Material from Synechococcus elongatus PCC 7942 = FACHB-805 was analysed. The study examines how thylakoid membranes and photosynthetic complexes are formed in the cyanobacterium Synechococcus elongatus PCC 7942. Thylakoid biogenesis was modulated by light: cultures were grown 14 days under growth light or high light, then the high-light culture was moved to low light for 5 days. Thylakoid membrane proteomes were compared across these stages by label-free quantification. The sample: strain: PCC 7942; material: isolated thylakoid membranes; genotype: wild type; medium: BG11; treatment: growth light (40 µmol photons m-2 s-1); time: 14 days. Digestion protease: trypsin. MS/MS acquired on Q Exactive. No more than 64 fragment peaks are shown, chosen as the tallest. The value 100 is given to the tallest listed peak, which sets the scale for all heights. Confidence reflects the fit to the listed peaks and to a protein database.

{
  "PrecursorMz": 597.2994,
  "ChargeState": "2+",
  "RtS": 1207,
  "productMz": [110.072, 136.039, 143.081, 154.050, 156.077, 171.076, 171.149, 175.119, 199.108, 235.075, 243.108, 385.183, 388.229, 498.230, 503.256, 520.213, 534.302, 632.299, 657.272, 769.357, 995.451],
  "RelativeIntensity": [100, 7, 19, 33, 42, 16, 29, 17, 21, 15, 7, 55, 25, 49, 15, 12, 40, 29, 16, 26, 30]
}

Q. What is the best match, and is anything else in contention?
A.
  VVPEHEDAAAR - confident

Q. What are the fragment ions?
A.
- imm H, 110.072
- internal AA, 143.081
- a2, 171.149
- y1, 175.119
- y7²⁺, 385.183
- y4, 388.229
- y9²⁺, 498.230
- y5, 503.256
- y6, 632.299
- y7, 769.357
- y9, 995.451

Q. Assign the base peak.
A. Ion: imm H. m/z: 110.072. Corresponds to the immonium ion of histidine.